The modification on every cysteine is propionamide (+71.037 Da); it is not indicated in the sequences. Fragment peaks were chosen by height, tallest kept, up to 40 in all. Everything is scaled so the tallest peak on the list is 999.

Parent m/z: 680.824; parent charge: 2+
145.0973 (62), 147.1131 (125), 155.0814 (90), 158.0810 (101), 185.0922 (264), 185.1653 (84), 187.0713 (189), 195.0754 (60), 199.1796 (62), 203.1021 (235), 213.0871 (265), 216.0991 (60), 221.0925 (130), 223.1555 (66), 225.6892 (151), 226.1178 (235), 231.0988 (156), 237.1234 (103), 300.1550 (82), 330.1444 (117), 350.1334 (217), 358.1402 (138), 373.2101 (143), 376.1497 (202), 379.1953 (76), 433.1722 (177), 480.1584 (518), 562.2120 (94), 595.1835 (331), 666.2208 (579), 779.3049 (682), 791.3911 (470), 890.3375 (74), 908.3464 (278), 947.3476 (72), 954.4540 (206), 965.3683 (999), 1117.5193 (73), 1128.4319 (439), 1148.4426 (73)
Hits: {"ATAYYPSSFPEK": "90%"}
Modifications: none | Calculated monoisotopic mass: 1359.6347 Da | Bond coverage: 5 of 11 | Taxon: Mus musculus | Precursor neutral mass: 1359.633 Da
What each peak is:
y7: 791.3911
b3-H2O: 226.1178
y8: 954.4540
y3: 373.2101
y1: 147.1131
b2-H2O: 155.0814
y9: 1117.5193
a2: 145.0973

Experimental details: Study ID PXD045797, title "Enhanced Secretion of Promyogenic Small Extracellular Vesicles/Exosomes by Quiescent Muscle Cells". The sample is from Mus musculus. Exosome pellets from ultracentrifugation, lysed, 50 µg run on SDS-PAGE, lanes cut into 10 slices, reduced, alkylated, in-gel trypsin digest, C18 tip desalting; nanoLC on PepMap C18 25 cm column, 60 min gradient, Orbitrap Exploris 240. Recorded for this sample: strain: C2C12A2 myoblast subclone; material: small extracellular vesicles (exosomes) from culture supernatant; extract: ultracentrifugation exosome pellet, SDS-PAGE in-gel trypsin digest. Peptides were produced with trypsin as the protease. Acquired on Orbitrap Exploris 240 with HCD.